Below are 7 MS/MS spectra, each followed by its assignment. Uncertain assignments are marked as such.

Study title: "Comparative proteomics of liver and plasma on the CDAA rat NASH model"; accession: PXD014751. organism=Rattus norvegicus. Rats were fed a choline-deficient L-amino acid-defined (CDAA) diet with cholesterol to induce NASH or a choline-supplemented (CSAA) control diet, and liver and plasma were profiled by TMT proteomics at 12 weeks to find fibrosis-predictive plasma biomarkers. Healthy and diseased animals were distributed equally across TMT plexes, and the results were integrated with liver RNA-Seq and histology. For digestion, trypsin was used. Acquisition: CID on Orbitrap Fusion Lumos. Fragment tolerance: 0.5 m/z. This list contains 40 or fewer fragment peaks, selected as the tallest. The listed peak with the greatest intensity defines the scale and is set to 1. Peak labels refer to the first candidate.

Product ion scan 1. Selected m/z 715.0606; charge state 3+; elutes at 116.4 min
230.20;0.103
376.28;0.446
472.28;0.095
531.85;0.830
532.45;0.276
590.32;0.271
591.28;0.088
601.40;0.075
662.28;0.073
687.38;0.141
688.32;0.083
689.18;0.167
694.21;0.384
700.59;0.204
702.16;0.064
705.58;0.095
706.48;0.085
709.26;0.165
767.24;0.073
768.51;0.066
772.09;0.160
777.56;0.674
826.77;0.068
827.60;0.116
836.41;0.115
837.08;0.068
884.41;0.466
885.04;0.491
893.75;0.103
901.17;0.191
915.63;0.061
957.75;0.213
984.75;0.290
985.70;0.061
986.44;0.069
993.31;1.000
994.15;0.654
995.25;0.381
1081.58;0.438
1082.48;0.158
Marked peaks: 376.28 is y1, 590.32 is y3, 705.58 is y4, 531.85 is y5²⁺, 772.09 is y9²⁺, 836.41 is y10²⁺, 901.17 is y11²⁺, 472.28 is b2, 601.40 is b3, 702.16 is b4, 1081.58 is b7, 777.56 is b9²⁺, 826.77 is b10²⁺, 884.41 is b11²⁺, 687.38 is y4-H2O, 768.51 is b9-H2O²⁺, 709.26 is precursor-H2O³⁺, 591.28 is y3 13C, 688.32 is y4-H2O 13C, 1082.48 is b7 13C
Putative IDs:
#1 (tmt)-LEETYTN(deam)K(tmt)DVDK(tmt), probability 98%
Elemental formula: C86[13C]12H158N17[15N]3O32 | Theoretical neutral mass: 2142.1665 Da | Bonds covered: 9 of 11

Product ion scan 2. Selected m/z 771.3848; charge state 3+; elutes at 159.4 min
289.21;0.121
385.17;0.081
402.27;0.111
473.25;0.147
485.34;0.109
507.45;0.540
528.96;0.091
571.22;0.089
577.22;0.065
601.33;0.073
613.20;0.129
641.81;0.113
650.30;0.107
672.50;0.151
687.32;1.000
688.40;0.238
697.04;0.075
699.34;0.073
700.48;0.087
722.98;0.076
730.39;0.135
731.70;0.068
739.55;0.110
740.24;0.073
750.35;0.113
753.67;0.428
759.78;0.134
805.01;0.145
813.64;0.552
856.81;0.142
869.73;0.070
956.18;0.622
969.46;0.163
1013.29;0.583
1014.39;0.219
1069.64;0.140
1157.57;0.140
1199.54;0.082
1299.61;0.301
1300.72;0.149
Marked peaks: 289.21 is y2, 402.27 is y3, 473.25 is y4, 601.33 is y5, 730.39 is y6, 507.45 is y8²⁺, 571.22 is y9²⁺, 672.50 is y11²⁺, 813.64 is y14²⁺, 869.73 is y15²⁺, 687.32 is b4, 969.46 is b7, 485.34 is b7²⁺, 528.96 is b8²⁺, 1299.61 is b10, 650.30 is b10²⁺, 699.34 is b11²⁺, 856.81 is b13²⁺, 956.18 is b15²⁺, 1069.64 is b17²⁺, 385.17 is y3-NH3, 577.22 is b9-H2O²⁺, 641.81 is b10-H2O²⁺ or b10-NH3²⁺, 688.40 is b4 13C, 1300.72 is b10 13C
Putative IDs:
#1 (tmt)-TDQLPGQSDQPWEQALNR, probability 99%
Elemental formula: C96[13C]4H155N28[15N]O34 | Theoretical neutral mass: 2311.1396 Da | Bonds covered: 13 of 17 | Specificity: one end was not made by the enzyme

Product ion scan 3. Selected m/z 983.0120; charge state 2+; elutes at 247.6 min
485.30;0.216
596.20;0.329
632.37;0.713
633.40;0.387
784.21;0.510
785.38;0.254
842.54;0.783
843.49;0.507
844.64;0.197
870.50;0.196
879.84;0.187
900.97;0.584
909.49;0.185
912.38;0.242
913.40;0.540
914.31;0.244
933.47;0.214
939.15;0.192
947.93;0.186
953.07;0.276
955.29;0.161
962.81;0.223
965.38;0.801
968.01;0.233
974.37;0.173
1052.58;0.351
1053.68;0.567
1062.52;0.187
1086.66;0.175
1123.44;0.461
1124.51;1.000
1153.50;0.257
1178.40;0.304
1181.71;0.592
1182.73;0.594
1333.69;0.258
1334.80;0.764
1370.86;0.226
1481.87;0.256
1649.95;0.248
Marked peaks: 784.21 is y6, 913.40 is y7, 1123.44 is y9, 1333.69 is y11, 485.30 is b3, 632.37 is b4, 842.54 is b6, 1052.58 is b8, 1181.71 is b9, 633.40 is b4 13C, 785.38 is y6 13C, 843.49 is b6 13C, 914.31 is y7 13C
Putative IDs:
#1 (tmt)-SPAFPLPLEPYTQEF, probability 90%
Elemental formula: C92[13C]4H138N17[15N]O26 | Theoretical neutral mass: 1964.0134 Da | Bonds covered: 5 of 14 | Specificity: one end was not made by the enzyme

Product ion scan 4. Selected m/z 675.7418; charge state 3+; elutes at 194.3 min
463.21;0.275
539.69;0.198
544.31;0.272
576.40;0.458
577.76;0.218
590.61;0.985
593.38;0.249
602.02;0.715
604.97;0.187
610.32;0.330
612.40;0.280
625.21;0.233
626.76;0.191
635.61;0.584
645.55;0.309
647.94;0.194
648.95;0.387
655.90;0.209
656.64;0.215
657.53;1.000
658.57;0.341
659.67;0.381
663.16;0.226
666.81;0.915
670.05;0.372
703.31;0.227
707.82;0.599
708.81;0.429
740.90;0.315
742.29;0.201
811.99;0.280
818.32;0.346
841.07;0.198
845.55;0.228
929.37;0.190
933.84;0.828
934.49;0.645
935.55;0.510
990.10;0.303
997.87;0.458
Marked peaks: 463.21 is y2, 610.32 is y3, 590.61 is y6²⁺, 647.94 is y7²⁺, 740.90 is y8²⁺, 841.07 is y10²⁺, 544.31 is b3, 845.55 is b5, 602.02 is b6²⁺, 707.82 is b8²⁺
Putative IDs:
#1 (tmt)-NSLWDK(tmt)LVFSK(tmt) selected as M+1, probability 99%
Elemental formula: C87[13C]12H157N18[15N]3O23 | Theoretical neutral mass: 2023.2075 Da | Bonds covered: 7 of 10

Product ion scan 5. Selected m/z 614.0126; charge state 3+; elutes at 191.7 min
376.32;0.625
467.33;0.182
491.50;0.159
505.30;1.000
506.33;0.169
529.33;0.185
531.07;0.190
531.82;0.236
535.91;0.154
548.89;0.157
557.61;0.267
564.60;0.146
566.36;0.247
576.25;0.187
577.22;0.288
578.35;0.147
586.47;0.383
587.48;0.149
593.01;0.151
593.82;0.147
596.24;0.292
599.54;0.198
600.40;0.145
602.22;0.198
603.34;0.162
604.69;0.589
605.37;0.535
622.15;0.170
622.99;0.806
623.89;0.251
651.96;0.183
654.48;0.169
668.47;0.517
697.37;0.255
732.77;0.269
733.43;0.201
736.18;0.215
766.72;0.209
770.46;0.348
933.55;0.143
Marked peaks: 376.32 is y1, 505.30 is y2, 535.91 is y6²⁺, 770.46 is b5, 933.55 is b6, 467.33 is b6²⁺, 531.82 is b7²⁺, 668.47 is b9²⁺, 732.77 is b10²⁺, 566.36 is b3-H2O, 654.48 is b4-NH3, 506.33 is y2 13C
Putative IDs:
#1 (tmt)-ILQSVYEC(cam)IEK(tmt), probability 75%
#2 other, probability 25%

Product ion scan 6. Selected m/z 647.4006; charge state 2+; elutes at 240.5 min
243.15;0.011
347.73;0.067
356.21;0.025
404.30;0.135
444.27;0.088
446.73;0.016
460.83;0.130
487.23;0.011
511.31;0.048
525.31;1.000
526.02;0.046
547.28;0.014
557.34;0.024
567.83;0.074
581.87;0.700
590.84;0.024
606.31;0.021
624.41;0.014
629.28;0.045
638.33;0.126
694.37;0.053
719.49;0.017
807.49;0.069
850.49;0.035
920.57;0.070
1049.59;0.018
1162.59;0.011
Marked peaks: 850.49 is y7, 444.27 is b2, 557.34 is b3, 694.37 is b4, 347.73 is b4²⁺, 807.49 is b5, 404.30 is b5²⁺, 920.57 is b6, 460.83 is b6²⁺, 1049.59 is b7, 525.31 is b7²⁺, 581.87 is b8²⁺, 356.21 is y3-H2O, 719.49 is y6-H2O, 638.33 is precursor-H2O²⁺
Putative IDs:
#1 (tmt)-VDIHLLELL, probability 99%
Elemental formula: C58[13C]4H105N12[15N]O16 | Theoretical neutral mass: 1292.7907 Da | Bonds covered: 7 of 8 | Specificity: one end was not made by the enzyme

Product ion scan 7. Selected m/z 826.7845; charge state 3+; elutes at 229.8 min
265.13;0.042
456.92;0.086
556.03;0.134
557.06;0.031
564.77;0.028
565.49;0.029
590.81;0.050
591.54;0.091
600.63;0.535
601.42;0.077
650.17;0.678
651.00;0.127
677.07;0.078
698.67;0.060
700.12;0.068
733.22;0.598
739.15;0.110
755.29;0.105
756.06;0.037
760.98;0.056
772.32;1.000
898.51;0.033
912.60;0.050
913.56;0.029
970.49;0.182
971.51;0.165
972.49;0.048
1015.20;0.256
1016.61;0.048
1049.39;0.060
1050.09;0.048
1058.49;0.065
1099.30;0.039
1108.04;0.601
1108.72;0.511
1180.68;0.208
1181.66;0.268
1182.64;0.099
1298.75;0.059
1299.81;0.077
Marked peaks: 265.13 is y2, 970.49 is y9, 1180.68 is y11, 590.81 is y11²⁺, 912.60 is b7, 456.92 is b7²⁺, 600.63 is b10²⁺, 1298.75 is b11, 650.17 is b11²⁺, 698.67 is b12²⁺, 755.29 is b13²⁺, 1108.04 is b20²⁺, 1181.66 is b10-H2O, 913.56 is b7 13C
Putative IDs:
#1 (tmt)-DVLGAQVSEAVPLPEHGVSVVF, probability 90%
Elemental formula: C110[13C]4H181N26[15N]O34 | Theoretical neutral mass: 2477.3369 Da | Bonds covered: 6 of 21 | Specificity: one end was not made by the enzyme